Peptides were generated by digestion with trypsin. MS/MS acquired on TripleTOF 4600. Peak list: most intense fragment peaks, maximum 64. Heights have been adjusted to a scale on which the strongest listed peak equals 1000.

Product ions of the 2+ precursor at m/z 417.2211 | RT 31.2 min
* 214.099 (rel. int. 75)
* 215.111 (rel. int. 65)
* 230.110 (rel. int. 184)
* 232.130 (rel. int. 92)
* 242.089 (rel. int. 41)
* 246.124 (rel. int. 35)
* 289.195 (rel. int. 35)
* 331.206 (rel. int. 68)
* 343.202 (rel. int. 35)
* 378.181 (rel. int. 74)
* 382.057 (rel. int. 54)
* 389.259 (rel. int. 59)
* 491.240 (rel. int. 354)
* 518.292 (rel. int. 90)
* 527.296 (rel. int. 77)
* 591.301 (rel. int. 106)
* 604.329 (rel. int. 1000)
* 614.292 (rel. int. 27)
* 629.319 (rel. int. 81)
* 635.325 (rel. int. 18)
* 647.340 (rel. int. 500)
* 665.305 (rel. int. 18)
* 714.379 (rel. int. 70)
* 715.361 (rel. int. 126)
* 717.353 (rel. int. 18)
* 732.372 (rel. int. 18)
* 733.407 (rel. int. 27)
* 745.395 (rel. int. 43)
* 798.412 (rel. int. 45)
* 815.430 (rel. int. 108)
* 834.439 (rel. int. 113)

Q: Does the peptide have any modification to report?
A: Yes. On the peptide: carbamidomethylation on C4.

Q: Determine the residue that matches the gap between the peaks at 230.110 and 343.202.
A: They sit 113.092 apart, and that matches leucine or isoleucine (L/I) (residue mass 113.084).

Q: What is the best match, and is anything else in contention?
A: TQIC[+57.0215]VGR
Estimated probability: 98%

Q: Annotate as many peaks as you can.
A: {"215.11": "y2-NH3", "230.11": "b2", "246.12": "y4++", "331.21": "y3", "343.20": "b3", "491.24": "y4", "604.33": "y5", "715.36": "y6-NH3", "732.37": "y6"}

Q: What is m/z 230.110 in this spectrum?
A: It is b2 at m/z 230.110: the first 2 residues (TQ), charge 1+.

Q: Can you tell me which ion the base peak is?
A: m/z: 604.329 | Ion: y5 | Description: the last 5 residues (ICVGR), charge 1+

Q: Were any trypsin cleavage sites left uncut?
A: No missed cleavages.

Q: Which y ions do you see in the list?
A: y3, y4, y5 and y6.